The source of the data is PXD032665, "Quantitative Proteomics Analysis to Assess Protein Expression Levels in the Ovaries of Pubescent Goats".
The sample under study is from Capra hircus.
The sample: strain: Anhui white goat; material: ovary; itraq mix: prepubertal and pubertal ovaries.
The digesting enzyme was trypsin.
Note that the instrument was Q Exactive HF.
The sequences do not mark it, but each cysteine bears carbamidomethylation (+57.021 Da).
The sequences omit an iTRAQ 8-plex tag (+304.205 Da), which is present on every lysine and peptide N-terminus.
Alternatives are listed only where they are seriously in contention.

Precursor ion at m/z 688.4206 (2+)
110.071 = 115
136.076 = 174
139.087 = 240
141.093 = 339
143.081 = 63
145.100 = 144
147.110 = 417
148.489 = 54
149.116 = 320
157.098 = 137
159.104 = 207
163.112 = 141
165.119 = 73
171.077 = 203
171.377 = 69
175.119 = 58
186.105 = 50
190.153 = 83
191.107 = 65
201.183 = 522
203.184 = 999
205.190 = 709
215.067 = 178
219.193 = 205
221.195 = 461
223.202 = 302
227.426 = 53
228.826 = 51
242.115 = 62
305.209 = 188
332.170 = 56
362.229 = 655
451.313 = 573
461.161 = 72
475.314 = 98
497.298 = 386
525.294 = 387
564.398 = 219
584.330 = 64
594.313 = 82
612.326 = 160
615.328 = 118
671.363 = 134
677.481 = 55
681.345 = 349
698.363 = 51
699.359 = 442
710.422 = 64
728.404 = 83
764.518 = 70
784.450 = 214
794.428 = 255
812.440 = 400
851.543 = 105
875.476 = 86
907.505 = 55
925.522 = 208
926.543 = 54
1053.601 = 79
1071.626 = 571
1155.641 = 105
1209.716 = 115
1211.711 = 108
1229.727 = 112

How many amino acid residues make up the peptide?
The peptide is 7 residues long.

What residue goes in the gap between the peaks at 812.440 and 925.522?
For a gap of 113.082, the match is leucine or isoleucine (L/I), with residue mass 113.084.

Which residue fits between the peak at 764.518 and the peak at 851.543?
Measured gap 87.025 versus residue mass 87.032: a match to serine (S).

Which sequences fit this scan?
GYSSLLK
Confidence: 0.99

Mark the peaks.
immonium Y = 136.076 | cleaved tag = 305.209 | b1 = 362.229 | y1 = 451.313 | a2 = 497.298 | b2 = 525.294 | y2 = 564.398 | a3 = 584.330 | b3-H2O = 594.313 | b3 = 612.326 | a4 = 671.363 | y3 = 677.481 | b4-H2O = 681.345 | b4 = 699.359 | y4 = 764.518 | a5 = 784.450 | b5-H2O = 794.428 | b5 = 812.440 | y5 = 851.543 | b6-H2O = 907.505 | b6 = 925.522

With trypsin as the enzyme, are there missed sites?
Zero missed sites.

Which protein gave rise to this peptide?
Probable ATP-dependent RNA helicase DDX5 (DDX5, A0A452EA69), residues 525 to 531; number of other genes with the same peptide: 2.